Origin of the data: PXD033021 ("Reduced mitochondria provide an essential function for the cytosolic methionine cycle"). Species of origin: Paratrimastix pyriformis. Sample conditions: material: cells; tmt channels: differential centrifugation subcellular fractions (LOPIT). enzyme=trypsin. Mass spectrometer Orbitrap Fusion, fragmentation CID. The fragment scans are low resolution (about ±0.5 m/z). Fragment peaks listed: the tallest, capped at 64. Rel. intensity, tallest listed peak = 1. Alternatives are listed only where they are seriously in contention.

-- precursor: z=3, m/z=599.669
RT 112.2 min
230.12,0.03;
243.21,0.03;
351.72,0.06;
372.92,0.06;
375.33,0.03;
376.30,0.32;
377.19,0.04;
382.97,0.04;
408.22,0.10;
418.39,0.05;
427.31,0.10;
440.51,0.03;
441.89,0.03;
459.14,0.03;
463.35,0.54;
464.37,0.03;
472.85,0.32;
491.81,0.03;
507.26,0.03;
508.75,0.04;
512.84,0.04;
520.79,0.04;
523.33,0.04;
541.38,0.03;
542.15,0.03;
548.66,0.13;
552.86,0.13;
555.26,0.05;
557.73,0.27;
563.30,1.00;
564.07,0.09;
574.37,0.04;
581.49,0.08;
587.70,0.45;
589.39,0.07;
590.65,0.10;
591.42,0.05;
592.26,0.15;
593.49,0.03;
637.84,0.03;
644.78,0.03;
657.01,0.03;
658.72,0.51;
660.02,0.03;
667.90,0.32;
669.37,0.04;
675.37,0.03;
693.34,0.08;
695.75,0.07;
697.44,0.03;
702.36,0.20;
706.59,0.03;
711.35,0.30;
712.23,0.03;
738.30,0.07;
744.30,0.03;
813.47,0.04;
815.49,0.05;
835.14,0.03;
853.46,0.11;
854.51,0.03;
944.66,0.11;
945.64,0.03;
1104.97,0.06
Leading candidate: (tmt)-IVLM(ox)LEC(cam)TESK(tmt) [99%]
PTMs: a TMT 6/10/11-plex tag on the N-terminus, oxidation on M4, carbamidomethylation on C7 and a TMT 6/10/11-plex tag on K11
Bond coverage: 7 of 10
Organism: Paratrimastix pyriformis
Order not fixed by the main ion series: I1-M4
Fragment matches:
376.30,y1 +K(tmt)
463.35,y2 +S
592.26,y3 +E
693.34,y4 +T
853.46,y5 +C(cam)
427.31,y5²⁺
491.81,y6²⁺ +E
548.66,y7²⁺ +L
815.49,b5
408.22,b5²⁺
944.66,b6 +E
472.85,b6²⁺
552.86,b7²⁺ +C(cam)
667.90,b9²⁺ +TE
711.35,b10²⁺ +S
574.37,y3-H2O
675.37,y4-H2O
658.72,b9-H2O²⁺
702.36,b4 or b10-H2O²⁺
377.19,y1 M+1
464.37,y2 M+1
854.51,y5 M+1
945.64,b6 M+1